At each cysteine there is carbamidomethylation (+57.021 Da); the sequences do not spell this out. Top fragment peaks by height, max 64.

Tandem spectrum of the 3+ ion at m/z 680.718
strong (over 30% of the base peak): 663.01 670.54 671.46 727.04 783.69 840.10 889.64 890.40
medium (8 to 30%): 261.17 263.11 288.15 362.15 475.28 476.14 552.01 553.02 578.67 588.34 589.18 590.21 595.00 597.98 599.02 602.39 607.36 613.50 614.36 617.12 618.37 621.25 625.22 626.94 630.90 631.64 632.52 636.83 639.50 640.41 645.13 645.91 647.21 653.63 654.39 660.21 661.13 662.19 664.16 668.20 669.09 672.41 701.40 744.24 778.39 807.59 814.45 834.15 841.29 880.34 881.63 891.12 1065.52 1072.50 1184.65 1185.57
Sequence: YVYQPIEGLYLLLITNK (high, 90%)
Modified residues: none
Precursor neutral mass: 2039.132 Da
Order not shown by the fragments: Y1-V2, Y3-Q4, P5-Y10, N16-K17
Ion assignments:
  783.69 b13++
  727.04 b12++
  840.10 b14++
  889.64 y15++
  670.54 b11++
  475.28 y4+
  701.40 y6+
  588.34 y5+
  362.15 y3+
  261.17 y2+
  814.45 y7+
  476.14 y4+ isotope
  744.24 y13++
  263.11 b2+
  589.18 y5+ isotope

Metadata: Digested with trypsin. Ion dissociation was performed by CID. Fragment masses are of low resolution, good to about 0.5 m/z.